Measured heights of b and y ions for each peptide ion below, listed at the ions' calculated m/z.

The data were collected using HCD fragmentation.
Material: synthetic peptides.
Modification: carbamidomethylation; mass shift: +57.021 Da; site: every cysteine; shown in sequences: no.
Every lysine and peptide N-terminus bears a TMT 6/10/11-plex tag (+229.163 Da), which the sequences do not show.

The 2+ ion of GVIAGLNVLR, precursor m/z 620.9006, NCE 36
175.1190 Th, 56 <y1>; 287.1917 Th, 21 <b1>; 288.2030 Th, 6 <y2>;
386.2601 Th, 32 <b2>; 387.2714 Th, 5 <y3>; 499.3441 Th, 27 <b3>;
501.3144 Th, 4 <y4>; 570.3813 Th, 27 <b4>; 614.3984 Th, 3 <y5>;
627.4027 Th, 64 <b5>; 671.4199 Th, 16 <y6>; 740.4868 Th, 45 <b6>;
742.4570 Th, 30 <y7>; 854.5297 Th, 100 <b7>; 855.5411 Th, 60 <y8>;
953.5981 Th, 39 <b8>; 954.6095 Th, 25 <y9>; 1066.6823 Th, 23 <b9>

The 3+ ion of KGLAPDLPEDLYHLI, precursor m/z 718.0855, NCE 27
245.1860 Th, 5 <y2>; 379.2704 Th, 7 <b3²⁺>; 382.2449 Th, 37 <y3>;
414.7890 Th, 24 <b4²⁺>; 520.8289 Th, 41 <b6²⁺>; 545.3082 Th, 5 <y4>;
577.3709 Th, 24 <b7²⁺>; 658.3923 Th, 10 <y5>; 662.8428 Th, 2 <y11²⁺>;
690.4186 Th, 10 <b9²⁺>; 747.9321 Th, 63 <b10²⁺>; 804.4741 Th, 59 <b11²⁺>;
828.5707 Th, 5 <b4>; 886.0057 Th, 100 <b12²⁺>; 1112.5986 Th, 7 <y9>;
1324.6783 Th, 5 <y11>

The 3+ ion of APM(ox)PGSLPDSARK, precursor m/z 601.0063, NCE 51
266.6920 Th, 1 <y2²⁺>; 301.2073 Th, 100 <b1>; 302.2106 Th, 14 <y3²⁺>;
345.7266 Th, 50 <y4²⁺>; 376.2757 Th, 60 <y1>; 398.2601 Th, 17 <b2>;
451.7665 Th, 13 <y6²⁺>; 508.3085 Th, 7 <y7²⁺>; 551.8245 Th, 1 <y8²⁺>;
580.3353 Th, 6 <y9²⁺>; 603.4139 Th, 2 <y3>; 628.8616 Th, 18 <y10²⁺>;
690.4460 Th, 33 <y4>; 805.4730 Th, 3 <y5>; 902.5257 Th, 28 <y6>;
1015.6097 Th, 4 <y7>; 1159.6632 Th, 5 <y9>; 1256.7161 Th, 8 <y10>

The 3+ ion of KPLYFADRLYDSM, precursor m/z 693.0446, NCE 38
150.0583 Th, 20 <y1>; 237.0903 Th, 20 <y2>; 294.2177 Th, 100 <b1²⁺>;
342.7441 Th, 14 <b2²⁺>; 399.2861 Th, 53 <b3²⁺>; 480.8178 Th, 56 <b4²⁺>;
554.3520 Th, 29 <b5²⁺>; 587.4281 Th, 47 <b1>; 589.8705 Th, 22 <b6²⁺>;
647.3840 Th, 54 <b7²⁺>; 725.4346 Th, 6 <b8²⁺>; 784.3658 Th, 40 <y6>;
797.5649 Th, 4 <b3>; 899.3928 Th, 5 <y7>; 921.0217 Th, 7 <b11²⁺>;
970.4299 Th, 16 <y8>; 1117.4983 Th, 20 <y9>; 1280.5616 Th, 18 <y10>;
1393.6456 Th, 4 <y11>; 1490.6985 Th, 33 <y12>

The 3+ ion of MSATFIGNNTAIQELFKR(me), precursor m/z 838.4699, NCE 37
189.1346 Th, 67 <y1>; 361.2107 Th, 47 <b1>; 403.7761 Th, 19 <y4²⁺>;
448.2427 Th, 32 <b2>; 519.2798 Th, 33 <b3>; 532.3267 Th, 10 <y6²⁺>;
546.3925 Th, 5 <y2>; 588.8687 Th, 9 <y7²⁺>; 620.3275 Th, 69 <b4>;
624.3873 Th, 9 <y8²⁺>; 674.9111 Th, 7 <y9²⁺>; 693.4609 Th, 12 <y3>;
731.9326 Th, 7 <y10²⁺>; 767.3959 Th, 100 <b5>; 788.9540 Th, 5 <y11²⁺>;
806.5450 Th, 18 <y4>; 817.4648 Th, 28 <y12²⁺>; 874.0068 Th, 8 <y13²⁺>;
880.4800 Th, 53 <b6>; 935.5876 Th, 18 <y5>; 937.5015 Th, 33 <b7>;
947.5410 Th, 10 <y14²⁺>; 998.0649 Th, 7 <y15²⁺>; 1051.5444 Th, 15 <b8>;
1063.6461 Th, 29 <y6>; 1077.0995 Th, 7 <y17²⁺>; 1163.1375 Th, 5 <b17²⁺>;
1176.7302 Th, 21 <y7>; 1247.7673 Th, 14 <y8>; 1266.6350 Th, 6 <b10>;
1337.6721 Th, 6 <b11>; 1633.9224 Th, 12 <y12>